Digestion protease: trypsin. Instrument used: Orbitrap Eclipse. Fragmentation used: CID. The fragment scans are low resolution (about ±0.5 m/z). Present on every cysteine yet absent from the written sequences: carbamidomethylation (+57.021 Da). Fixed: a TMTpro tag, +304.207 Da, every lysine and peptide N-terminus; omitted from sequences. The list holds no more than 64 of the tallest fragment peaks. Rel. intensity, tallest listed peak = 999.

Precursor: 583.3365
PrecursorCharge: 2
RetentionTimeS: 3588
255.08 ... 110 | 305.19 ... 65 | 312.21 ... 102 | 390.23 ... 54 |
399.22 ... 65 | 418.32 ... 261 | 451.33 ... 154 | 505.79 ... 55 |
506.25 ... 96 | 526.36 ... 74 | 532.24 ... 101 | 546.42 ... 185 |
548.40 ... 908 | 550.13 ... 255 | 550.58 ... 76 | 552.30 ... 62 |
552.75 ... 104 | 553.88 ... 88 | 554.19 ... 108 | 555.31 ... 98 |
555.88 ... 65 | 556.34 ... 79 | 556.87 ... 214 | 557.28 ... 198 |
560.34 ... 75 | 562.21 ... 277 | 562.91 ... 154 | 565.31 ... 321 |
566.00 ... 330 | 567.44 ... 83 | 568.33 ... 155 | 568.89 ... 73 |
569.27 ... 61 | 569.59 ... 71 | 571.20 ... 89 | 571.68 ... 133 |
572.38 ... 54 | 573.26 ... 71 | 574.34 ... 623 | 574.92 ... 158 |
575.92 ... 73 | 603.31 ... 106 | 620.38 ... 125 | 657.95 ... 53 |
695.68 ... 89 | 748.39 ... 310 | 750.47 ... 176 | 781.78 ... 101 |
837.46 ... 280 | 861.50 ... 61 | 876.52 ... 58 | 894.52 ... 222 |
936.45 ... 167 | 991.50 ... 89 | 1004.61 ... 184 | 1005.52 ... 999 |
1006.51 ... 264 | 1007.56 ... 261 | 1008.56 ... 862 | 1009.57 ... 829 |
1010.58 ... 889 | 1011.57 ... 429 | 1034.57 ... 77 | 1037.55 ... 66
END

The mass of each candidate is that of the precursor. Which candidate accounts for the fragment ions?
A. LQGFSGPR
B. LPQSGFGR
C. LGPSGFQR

Option A.

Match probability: 99%
Annotation: 312.21 y3-NH3, 390.23 a1, 399.22 y4-NH3, 418.32 b1, 546.42 b2, 574.34 prec-H2O^2, 603.31 b3 or y6-NH3, 620.38 y6, 748.39 y7, 750.47 b4, 837.46 b5, 876.52 b6-H2O, 894.52 b6, 991.50 b7